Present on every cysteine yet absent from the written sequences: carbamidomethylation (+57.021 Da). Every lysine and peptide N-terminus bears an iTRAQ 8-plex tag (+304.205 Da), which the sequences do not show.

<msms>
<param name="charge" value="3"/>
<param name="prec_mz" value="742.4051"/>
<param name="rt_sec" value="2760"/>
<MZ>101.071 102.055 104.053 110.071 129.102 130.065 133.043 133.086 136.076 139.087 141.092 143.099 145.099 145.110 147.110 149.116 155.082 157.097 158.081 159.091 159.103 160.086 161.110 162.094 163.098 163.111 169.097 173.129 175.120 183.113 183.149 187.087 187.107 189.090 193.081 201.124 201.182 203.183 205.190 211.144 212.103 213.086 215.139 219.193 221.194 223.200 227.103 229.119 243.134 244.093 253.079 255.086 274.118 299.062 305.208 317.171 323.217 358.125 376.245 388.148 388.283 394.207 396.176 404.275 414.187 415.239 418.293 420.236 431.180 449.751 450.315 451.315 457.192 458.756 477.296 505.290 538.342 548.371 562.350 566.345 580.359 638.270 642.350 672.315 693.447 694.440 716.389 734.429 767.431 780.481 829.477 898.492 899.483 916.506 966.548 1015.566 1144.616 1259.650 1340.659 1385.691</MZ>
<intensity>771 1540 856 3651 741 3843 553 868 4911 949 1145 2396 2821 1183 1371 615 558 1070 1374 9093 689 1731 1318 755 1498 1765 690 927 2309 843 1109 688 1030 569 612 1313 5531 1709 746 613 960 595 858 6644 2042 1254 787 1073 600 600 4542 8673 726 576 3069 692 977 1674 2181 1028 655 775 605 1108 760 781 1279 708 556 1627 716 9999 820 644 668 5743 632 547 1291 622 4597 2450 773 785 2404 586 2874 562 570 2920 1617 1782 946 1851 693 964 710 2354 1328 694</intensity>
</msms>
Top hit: AEPNLSVEDWSLEK
Reliability: 99%
Modified residues: only the fixed ones
Formula: C85[13C]14H157N23[15N]2O32
Calculated monoisotopic mass: 2224.1837 Da
Mass error: +4.4 ppm
Intensity explained: 33%
Backbone bonds with an ion: 12 of 13
Organism: Penaeus vannamei
Measured neutral mass: 2224.193 Da
Residues whose order the peaks leave open: P3-N4
Fragment annotation:
* 451.315 = y1 +K
* 580.359 = y2 +E
* 693.447 = y3 +L
* 780.481 = y4 +S
* 966.548 = y5 +W
* 376.245 = b1 +A
* 505.290 = b2 +E
* 716.389 = b4 +PN
* 829.477 = b5 +L
* 916.506 = b6 +S
* 1015.566 = b7 +V
* 1144.616 = b8 +E
* 1259.650 = b9 +D
* 562.350 = y2-H2O
* 898.492 = b6-H2O
* 899.483 = b6-NH3
* 477.296 = a2
* 431.180 = int SVED
* 102.055 = imm E
* 159.091 = imm W

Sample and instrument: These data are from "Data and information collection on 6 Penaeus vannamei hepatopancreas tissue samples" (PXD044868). Species of origin: Penaeus vannamei. The protease here was trypsin. Instrument = Q Exactive HF.